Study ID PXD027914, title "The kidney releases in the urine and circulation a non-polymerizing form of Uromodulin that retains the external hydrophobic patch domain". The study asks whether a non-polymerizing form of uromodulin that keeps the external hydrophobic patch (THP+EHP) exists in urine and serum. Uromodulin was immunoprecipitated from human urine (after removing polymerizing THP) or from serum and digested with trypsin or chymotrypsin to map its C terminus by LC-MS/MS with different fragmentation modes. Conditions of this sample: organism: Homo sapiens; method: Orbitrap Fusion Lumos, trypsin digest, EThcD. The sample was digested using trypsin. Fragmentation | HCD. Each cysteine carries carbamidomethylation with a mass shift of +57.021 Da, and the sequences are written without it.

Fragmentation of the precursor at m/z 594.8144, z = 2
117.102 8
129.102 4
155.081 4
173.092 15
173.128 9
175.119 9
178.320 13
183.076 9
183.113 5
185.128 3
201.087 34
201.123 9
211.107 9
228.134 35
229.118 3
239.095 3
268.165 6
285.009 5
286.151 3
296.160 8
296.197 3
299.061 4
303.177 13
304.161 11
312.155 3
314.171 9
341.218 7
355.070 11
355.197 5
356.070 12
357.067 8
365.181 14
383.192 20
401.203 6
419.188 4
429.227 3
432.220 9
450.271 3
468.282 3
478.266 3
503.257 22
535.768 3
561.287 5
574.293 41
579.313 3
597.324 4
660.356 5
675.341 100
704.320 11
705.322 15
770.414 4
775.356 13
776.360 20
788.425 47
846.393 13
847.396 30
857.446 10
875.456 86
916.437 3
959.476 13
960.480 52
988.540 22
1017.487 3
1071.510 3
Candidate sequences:
1. EALSLTAAEQR: 0.99
Modifications: none
Chemical formula: C49H85N15O19
Mass error: -0.3 ppm
Backbone bonds with an ion: 9 of 10
Order not fixed by the main ion series: E1-A2
Peak assignments: a(2) = 173.092, internal LS-CO = 173.128, y(1) = 175.119, b(2)-H2O = 183.076, internal LS-H2O = 183.113, internal AL = 185.128, b(2) = 201.087, internal LS = 201.123, y(2)-NH3 = 286.151, b(3)-H2O = 296.160, y(2) = 303.177, b(3) = 314.171, b(4)-H2O = 383.192, b(4) = 401.203, y(8)-H2O 2+ = 429.227, y(3) = 432.220, y(4) = 503.257, y(5) = 574.293, b(6)-H2O = 597.324, y(6) = 675.341, y(7)-H2O = 770.414, y(7) = 788.425, y(8)-H2O = 857.446, y(8) = 875.456, y(9) = 988.540